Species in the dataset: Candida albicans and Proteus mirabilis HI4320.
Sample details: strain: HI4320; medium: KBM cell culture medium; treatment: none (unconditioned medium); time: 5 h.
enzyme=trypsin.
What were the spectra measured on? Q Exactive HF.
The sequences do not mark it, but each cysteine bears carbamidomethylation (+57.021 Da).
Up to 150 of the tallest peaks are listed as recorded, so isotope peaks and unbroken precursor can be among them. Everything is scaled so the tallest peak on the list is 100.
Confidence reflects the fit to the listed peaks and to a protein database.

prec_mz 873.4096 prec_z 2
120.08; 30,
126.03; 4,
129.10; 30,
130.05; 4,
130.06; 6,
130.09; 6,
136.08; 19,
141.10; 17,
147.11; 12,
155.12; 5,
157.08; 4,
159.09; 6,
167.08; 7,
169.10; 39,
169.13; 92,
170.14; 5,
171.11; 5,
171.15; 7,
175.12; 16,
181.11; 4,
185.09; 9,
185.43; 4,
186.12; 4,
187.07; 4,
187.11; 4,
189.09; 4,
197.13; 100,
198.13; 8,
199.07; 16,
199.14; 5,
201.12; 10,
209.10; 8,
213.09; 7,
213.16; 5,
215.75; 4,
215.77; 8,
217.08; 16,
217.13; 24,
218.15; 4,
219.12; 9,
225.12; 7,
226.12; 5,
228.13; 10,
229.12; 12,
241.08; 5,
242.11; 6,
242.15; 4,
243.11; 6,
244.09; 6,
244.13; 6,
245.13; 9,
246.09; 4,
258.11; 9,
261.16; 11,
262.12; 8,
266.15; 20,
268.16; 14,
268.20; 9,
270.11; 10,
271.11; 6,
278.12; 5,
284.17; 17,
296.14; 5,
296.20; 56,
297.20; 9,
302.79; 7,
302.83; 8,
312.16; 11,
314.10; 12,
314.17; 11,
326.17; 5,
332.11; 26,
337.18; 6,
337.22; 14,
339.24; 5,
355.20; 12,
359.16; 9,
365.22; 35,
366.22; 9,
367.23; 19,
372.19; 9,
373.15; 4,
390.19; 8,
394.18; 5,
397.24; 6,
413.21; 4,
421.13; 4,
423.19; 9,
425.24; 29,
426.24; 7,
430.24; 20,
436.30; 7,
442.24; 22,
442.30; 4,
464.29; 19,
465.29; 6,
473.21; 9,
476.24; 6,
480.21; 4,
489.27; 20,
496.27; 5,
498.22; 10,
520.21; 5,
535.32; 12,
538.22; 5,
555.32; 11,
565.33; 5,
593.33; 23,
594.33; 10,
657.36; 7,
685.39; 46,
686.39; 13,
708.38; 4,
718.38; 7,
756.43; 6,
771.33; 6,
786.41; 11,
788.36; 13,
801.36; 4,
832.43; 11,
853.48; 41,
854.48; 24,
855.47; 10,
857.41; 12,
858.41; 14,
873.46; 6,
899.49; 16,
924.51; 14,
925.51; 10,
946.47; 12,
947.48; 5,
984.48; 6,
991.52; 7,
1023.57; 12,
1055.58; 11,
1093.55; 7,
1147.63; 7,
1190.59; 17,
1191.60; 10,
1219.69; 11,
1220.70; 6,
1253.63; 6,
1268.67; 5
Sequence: (pyro)-QLSEDPFNNYLSAHK
Chance of being right: 99%
Not ruled out: n/a
Molecular formula: C78H112N20O26
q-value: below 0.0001
Source protein: 30S ribosomal protein S1 (rpsA, B4ET27)
Protein positions: 435-449
Order taken from the database: Q1-L2, E4-D5
Peak labels:
  120.08 imm. F
  129.10 y1-H2O
  130.09 y1-NH3
  136.08 imm. Y
  147.11 y1
  197.13 a2
  198.13 a2 iso1
  225.12 b2
  284.17 y2
  296.14 internal-SAH
  312.16 b3
  314.10 internal-SED-H2O
  332.11 internal-SED
  355.20 y3
  423.19 b4-H2O
  442.24 y4
  538.22 b5-H2O
  555.32 y5
  718.38 y6
  832.43 y7
  946.47 y8
  947.48 y8 iso1
  1093.55 y9
  1190.59 y10
  1191.60 y10 iso1
Apparently also in the isolation window: AGLGM(ox)MDGVLENIPSAR (2+, m/z 873.93): y1 175.12, b3 242.15, y4 430.24, y6 657.36, y7 786.41, y8 899.49, y10 1055.58